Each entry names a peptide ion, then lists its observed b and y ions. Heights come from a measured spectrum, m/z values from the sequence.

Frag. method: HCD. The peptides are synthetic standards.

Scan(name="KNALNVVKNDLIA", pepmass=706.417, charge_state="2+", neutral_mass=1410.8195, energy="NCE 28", mz_array=np.array([605.351, 661.893, 739.446, 548.809, 640.378, 203.139, 673.388, 427.266, 772.456, 1209.695, 867.541, 541.309, 243.145, 985.568, 1096.611, 491.296, 314.182, 585.348, 1283.732, 1169.689, 871.525, 1098.652, 981.584, 316.223, 545.293]), intensity_array=np.array([999, 896, 819, 727, 464, 275, 239, 219, 167, 166, 154, 148, 142, 128, 116, 108, 105, 69, 67, 56, 53, 51, 50, 25, 13]), assignment=["b11^2", "b12^2", "b7", "b10^2", "b6", "y2", "y6", "b4", "y7", "b11", "b8", "b5", "b2", "y9", "b10", "b9^2", "b3", "y11^2", "y12", "y11", "y8", "y10", "b9", "y3", "y5"])

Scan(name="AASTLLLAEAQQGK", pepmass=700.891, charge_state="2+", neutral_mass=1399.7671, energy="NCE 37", mz_array=np.array([731.368, 147.113, 844.452, 531.289, 332.193, 143.081, 957.536, 660.331, 460.251, 444.245, 204.134, 230.114, 1070.620, 331.161]), intensity_array=np.array([999, 837, 799, 722, 584, 556, 542, 474, 315, 276, 265, 249, 120, 92]), assignment=["y7", "y1", "y8", "y5", "y3", "b2", "y9", "y6", "y4", "b5", "y2", "b3", "y10", "b4"])

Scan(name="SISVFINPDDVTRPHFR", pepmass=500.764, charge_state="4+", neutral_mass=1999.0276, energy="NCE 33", mz_array=np.array([620.315, 677.337, 807.413, 514.275, 733.879, 201.123, 571.789, 413.879, 456.762, 175.119, 556.299, 459.246, 407.228, 288.155, 387.224, 534.292, 322.187, 1288.642, 356.704]), intensity_array=np.array([999, 578, 405, 358, 260, 242, 190, 180, 171, 129, 96, 41, 39, 37, 37, 27, 10, 9, 8]), assignment=["y10^2", "y11^2", "y13^2", "y8^2", "y12^2", "b2", "y9^2", "y10^3", "y7^2", "y1", "y4", "y3", "y6^2", "b3", "b4", "b5", "y2", "b12", "y5^2"])